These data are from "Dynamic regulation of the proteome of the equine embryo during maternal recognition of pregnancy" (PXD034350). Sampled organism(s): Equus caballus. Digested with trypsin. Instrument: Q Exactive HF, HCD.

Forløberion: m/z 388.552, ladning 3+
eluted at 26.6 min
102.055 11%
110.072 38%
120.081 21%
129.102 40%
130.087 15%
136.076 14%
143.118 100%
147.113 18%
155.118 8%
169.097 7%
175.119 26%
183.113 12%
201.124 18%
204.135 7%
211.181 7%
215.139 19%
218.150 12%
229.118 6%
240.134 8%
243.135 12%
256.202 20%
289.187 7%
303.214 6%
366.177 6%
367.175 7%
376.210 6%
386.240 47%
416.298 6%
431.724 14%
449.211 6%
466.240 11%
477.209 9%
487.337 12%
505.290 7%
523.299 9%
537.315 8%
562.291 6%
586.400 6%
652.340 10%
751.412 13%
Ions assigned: y1 +K (147.113) | y2 +A (218.150) | y3 +A (289.187) | y4 +P (386.240) | y5 +H (523.299) | y6 +E (652.340) | y7 +V (751.412) | y7^2 (376.210) | y1-18 (129.102) | y1-17 (130.087) | y2-17 (201.124) | y8-18^2 (431.724) | a1 (143.118) | a2 (256.202) | int(PA) (169.097) | int(LE-28) (215.139) | int(EV) (229.118) | int(PAA) (240.134) | int(LE) (243.135) | int(VEH) (366.177) | immonium E (102.055) | immonium H (110.072)
Proposed peptide: [+57.0215]-LLEVEHPAAK, more likely than not, 65%; else LLE[+57.0215]VEHPAAK, less likely, 10%; else other, less likely, 25%